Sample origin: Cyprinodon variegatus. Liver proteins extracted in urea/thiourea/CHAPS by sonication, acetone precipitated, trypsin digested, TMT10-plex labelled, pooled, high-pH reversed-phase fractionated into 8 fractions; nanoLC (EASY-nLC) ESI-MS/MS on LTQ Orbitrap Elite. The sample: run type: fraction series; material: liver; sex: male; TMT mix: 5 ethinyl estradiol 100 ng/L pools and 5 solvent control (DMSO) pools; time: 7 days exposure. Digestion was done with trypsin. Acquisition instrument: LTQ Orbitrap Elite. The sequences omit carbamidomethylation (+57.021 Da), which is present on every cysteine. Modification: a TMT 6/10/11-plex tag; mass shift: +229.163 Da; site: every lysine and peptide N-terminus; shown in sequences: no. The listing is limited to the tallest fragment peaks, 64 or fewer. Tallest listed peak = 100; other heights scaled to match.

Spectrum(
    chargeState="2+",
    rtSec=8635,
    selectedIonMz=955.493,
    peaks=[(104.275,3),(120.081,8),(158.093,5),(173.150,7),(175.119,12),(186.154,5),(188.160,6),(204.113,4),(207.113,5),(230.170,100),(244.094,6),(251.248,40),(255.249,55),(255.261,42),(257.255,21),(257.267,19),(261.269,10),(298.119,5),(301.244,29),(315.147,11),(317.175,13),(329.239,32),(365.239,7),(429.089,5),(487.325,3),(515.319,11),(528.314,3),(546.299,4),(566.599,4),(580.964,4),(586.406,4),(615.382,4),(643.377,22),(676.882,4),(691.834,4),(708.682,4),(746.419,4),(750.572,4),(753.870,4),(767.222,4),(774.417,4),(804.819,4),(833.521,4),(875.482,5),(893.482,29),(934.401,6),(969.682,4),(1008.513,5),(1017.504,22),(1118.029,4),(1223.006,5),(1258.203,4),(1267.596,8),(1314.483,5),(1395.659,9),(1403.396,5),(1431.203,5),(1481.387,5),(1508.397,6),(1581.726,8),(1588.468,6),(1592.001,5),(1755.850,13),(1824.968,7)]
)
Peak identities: {"y1+": 175.119, "y5+": 546.299, "y8+": 893.482, "y9+": 1008.513, "y11+": 1267.596, "y12+": 1395.659, "b1+": 329.239, "b2+": 515.319, "b3+": 643.377, "b4+": 774.417, "b6+": 1017.504, "y1-NH3+": 158.093, "y8-H2O+": 875.482, "a1+": 301.244, "a2+": 487.325, "a3+": 615.382, "a4+": 746.419, "Imm-F": 120.081, "cleaved tag": 230.170}
Match: VWQMQDLSFQTAAR (high)
Elemental formula: C82[13C]4H133N22[15N]O24S; Bonds covered: 8 of 13; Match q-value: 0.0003; Order taken from the database: L7-F9, Q10-A13